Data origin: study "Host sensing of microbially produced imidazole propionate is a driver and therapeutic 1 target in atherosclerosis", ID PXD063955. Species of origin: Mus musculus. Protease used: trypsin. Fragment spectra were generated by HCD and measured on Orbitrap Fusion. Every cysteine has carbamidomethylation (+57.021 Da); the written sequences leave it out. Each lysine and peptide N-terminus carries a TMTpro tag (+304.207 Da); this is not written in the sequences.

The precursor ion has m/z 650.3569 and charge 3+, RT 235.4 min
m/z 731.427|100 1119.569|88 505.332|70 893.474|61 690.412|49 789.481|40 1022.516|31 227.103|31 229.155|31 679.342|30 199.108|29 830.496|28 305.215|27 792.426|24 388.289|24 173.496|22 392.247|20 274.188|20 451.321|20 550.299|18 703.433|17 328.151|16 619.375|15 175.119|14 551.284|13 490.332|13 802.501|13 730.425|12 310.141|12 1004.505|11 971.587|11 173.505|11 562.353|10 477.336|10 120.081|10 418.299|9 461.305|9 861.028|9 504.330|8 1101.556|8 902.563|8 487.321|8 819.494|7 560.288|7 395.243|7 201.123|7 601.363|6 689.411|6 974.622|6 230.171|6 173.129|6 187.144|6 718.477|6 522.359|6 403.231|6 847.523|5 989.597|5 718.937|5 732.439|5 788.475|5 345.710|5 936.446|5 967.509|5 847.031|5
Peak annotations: y1 = 175.119 | y2 = 274.188 | y3 = 403.231 | y4 = 550.299 | y5 = 679.342 | y6 = 792.426 | y7 = 893.474 | y8 = 1022.516 | y9 = 1119.569 | y9^2 = 560.288 | b1 = 392.247 | b2 = 505.332 | b4 = 731.427 | b5 = 830.496 | y8-H2O = 1004.505 | y9-H2O = 1101.556 | y9-H2O^2 = 551.284 | b2-H2O = 487.321 | a2 = 477.336 | a4 = 703.433 | a5 = 802.501 | int. PE-CO = 199.108 | int. PE = 227.103 | int. PET-H2O = 310.141 | int. PET = 328.151 | imm(F) = 120.081 | whole tag = 305.215
Hits:
1. SLPEVPETIEFEVR (99%)
Molecular formula: C82[13C]7H142N18[15N]2O28
Explained intensity: 63%
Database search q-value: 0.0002
From protein: Basement membrane-specific heparan sulfate proteoglycan core protein (Hspg2, Q05793)
Residues: 3539-3552
Order not fixed by the main ion series: P3-E4
Further peaks fit a co-eluting peptide: LGGSAVISLEGKPL, 3+, precursor 650.40. Ions: y2 = 229.155 | b4 = 619.375 | b5 = 690.412 | y4 = 718.477 | b6 = 789.481 | y5 = 847.523 | b7 = 902.563 | b8 = 989.597